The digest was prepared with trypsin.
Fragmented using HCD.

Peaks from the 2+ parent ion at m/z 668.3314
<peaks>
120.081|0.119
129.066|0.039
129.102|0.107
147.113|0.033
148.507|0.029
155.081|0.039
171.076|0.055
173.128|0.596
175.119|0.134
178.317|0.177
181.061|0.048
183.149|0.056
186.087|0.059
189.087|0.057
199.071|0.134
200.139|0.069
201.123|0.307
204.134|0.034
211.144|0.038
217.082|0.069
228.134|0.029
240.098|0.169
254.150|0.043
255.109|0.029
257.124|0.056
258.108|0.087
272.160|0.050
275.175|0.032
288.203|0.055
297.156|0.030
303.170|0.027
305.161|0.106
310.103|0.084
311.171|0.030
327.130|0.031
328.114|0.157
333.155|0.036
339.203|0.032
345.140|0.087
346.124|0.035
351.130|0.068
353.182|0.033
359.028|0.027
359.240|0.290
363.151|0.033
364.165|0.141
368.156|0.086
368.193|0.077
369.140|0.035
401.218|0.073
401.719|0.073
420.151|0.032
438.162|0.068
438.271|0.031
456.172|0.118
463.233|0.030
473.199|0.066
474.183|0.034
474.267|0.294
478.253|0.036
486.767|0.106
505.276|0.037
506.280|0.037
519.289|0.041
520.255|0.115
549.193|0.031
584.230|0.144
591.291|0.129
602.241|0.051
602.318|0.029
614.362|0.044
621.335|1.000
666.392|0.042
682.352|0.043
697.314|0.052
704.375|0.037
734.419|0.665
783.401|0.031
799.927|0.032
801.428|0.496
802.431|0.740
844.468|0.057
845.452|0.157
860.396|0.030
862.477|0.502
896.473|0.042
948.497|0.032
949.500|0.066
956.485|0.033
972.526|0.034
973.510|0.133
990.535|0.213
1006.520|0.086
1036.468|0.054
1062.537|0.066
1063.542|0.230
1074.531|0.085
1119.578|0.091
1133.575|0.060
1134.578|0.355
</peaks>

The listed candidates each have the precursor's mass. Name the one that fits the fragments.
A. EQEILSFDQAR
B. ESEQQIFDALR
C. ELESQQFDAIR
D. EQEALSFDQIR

B, sequence ESEQQIFDALR.

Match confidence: 0.99
Annotation: F immonium (120.081) | y1 (175.119) | a2 (189.087) | b2-H2O (199.071) | b2 (217.082) | int(EQ-H2O) (240.098) | int(QQ) (257.124) | int(EQ) (258.108) | y2 (288.203) | y5++ (311.171) | int(SEQ-H2O) (327.130) | b3-H2O (328.114) | int(SEQ) (345.140) | b3 (346.124) | y3 (359.240) | b4-H2O (456.172) | int(SEQQ) (473.199) | b4 (474.183) | y4 (474.267) | y8-H2O++ (486.767) | b5-H2O (584.230) | b5 (602.241) | y5 (621.335) | b6-H2O (697.314) | y6 (734.419) | y7-H2O (844.468) | y7-NH3 (845.452) | y7 (862.477) | y8-H2O (972.526) | y8-NH3 (973.510) | y8 (990.535) | y9 (1119.578)
Probably mixed in: SIAGGFPLAGVC(cam)GK, charge 2, m/z 667.35; its peaks: y1 (147.113) | b2 (201.123) | y2 (204.134) | b3 (272.160) | y3 (364.165) | y4 (463.233) | y5 (520.255) | y6 (591.291) | y7 (704.375) | y8 (801.428) | y9 (948.497) | y11 (1062.537) | y12 (1133.575)